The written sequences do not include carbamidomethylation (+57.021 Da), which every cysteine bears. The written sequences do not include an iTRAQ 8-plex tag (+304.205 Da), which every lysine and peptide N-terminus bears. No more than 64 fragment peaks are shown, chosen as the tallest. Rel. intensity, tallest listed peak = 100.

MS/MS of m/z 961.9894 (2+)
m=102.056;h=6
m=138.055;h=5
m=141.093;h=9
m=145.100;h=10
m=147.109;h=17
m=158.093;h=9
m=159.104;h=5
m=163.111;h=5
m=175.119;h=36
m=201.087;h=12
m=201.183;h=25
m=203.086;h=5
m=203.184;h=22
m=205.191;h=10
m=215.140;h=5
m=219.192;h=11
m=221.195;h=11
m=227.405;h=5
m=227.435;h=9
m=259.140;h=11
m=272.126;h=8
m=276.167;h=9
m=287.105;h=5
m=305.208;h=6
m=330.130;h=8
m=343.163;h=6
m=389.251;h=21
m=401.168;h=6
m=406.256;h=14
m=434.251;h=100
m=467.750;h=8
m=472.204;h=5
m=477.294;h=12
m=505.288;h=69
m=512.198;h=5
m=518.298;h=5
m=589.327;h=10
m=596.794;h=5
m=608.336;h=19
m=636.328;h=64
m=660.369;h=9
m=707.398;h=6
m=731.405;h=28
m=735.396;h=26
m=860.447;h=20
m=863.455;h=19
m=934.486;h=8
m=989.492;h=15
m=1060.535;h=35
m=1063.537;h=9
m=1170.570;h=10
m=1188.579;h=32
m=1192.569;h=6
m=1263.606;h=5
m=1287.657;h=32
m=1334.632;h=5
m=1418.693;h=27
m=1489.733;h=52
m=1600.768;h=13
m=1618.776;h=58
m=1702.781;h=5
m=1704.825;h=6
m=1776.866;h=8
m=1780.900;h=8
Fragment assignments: b1 at 434.251; b2 at 505.288; b3 at 636.328; y14 at 1489.733; y1 at 175.119; y10 at 1060.535; y11 at 1188.579; y12 at 1287.657; y7 at 731.405; y13 at 1418.693; b4 at 735.396; y3 at 389.251; y8 at 860.447; b5 at 863.455; a3 at 608.336; y9 at 989.492; a1 at 406.256; a2 at 477.294; int. AE at 201.087; y2-NH3 at 259.140; y11-H2O at 1170.570; y5 at 589.327; y2 at 276.167; y6 at 660.369; b7 at 1063.537; y1-NH3 at 158.093; int. AEE at 330.130; b6 at 934.486; int. EAA at 272.126; int. AEEA at 401.168; b8 at 1192.569; immonium E at 102.056; int. EAAA at 343.163; y4 at 518.298; int. IT at 215.140; b9 at 1263.606; int. AM at 203.086; b10 at 1334.632
Leading candidate: EAMVQAEEAAAEITR
Posterior probability: 0.99
Modifications: only the fixed ones
Formula: C73[13C]7H135N22[15N]O29S
Calculated monoisotopic mass: 1921.9722 Da
Precursor error: -4.1 ppm
Cleavages seen: 14 of 14
Precursor neutral mass: 1921.964 Da
Stretches of unproven order: none

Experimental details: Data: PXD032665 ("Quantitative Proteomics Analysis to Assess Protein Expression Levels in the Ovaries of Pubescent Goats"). Biological source: Capra hircus. Cleaved with trypsin. The mass spectrometer was Q Exactive HF.